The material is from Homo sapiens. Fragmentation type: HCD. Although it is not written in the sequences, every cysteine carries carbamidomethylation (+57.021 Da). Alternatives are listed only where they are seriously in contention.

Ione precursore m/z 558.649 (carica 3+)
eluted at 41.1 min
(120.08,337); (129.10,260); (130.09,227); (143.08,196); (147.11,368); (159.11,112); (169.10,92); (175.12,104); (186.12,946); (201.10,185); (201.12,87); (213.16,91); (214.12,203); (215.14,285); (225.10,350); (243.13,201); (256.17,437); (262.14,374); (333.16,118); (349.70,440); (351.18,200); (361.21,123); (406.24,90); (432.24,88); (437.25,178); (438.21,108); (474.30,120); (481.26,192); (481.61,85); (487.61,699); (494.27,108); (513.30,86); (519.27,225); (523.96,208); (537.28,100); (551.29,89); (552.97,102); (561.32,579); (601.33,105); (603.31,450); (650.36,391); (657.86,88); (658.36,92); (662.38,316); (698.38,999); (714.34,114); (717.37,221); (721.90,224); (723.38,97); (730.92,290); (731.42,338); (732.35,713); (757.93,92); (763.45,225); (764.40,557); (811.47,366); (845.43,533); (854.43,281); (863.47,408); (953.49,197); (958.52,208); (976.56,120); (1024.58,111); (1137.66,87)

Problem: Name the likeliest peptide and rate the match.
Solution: NVHSVLNVLHSLVDK
Confidence: confident
Could also be: none

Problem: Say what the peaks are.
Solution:
y1-H2O 129.10
y1-NH3 130.09
y1 147.11
a2 186.12
int. SL 201.12
int. VL 213.16
b2 214.12
int. HS 225.10
y2 262.14
b3-H2O 333.16
y6(2+) 349.70
b3 351.18
y3 361.21
y7(2+) 406.24
b8(2+) 432.24
int. HSVL 437.25
b4 438.21
y4 474.30
y13(3+) 487.61
b5-H2O 519.27
b5 537.28
p-NH3(3+) 552.97
y5 561.32
b6 650.36
y12(2+) 662.38
y6 698.38
y13-H2O(2+) 721.90
y13(2+) 730.92
y13(2+) isotope 731.42
b7 764.40
y7 811.47
b8 863.47
b9 976.56
y9 1024.58
y10 1137.66